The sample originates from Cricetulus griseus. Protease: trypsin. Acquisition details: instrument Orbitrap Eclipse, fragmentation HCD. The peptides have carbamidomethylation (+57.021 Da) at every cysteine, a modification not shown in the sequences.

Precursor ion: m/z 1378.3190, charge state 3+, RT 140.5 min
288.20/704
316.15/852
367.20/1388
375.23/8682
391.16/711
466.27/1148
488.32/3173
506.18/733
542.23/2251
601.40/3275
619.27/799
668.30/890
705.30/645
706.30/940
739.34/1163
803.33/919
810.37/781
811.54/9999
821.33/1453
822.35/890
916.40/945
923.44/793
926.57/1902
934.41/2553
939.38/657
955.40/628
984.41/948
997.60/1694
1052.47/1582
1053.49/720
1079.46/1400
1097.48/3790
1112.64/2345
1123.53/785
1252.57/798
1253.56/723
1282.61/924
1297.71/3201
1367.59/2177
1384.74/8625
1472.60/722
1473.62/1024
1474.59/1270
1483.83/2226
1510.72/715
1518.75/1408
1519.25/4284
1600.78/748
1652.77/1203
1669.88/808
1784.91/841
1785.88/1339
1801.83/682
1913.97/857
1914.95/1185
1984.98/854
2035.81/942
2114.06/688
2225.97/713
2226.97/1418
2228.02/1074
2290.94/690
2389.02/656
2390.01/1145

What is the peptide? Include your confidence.
SDLFQDDLYPDTAGPEAALEAEDWVSGQDADPILISLR
Match probability: 0.99

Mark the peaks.
288.20 = y2+ +LR, 375.23 = y3+ +S, 488.32 = y4+ +I, 601.40 = y5+ +L, 811.54 = y7+ +PI, 926.57 = y8+ +D, 997.60 = y9+ +A, 1112.64 = y10+ +D, 1297.71 = y12+ +GQ, 1384.74 = y13+ +S, 1483.83 = y14+ +V, 1669.88 = y15+ +W, 1784.91 = y16+ +D, 1913.97 = y17+ +E, 1984.98 = y18+ +A, 2114.06 = y19+ +E, 1518.75 = y29++, 316.15 = b3+ +SDL, 706.30 = b6+ +FQD, 821.33 = b7+ +D, 934.41 = b8+ +L, 1097.48 = b9+ +Y, 803.33 = b7-H2O+, 916.40 = b8-H2O+, 1079.46 = b9-H2O+, 391.16 = int. FQD, 1519.25 = y29++ iso1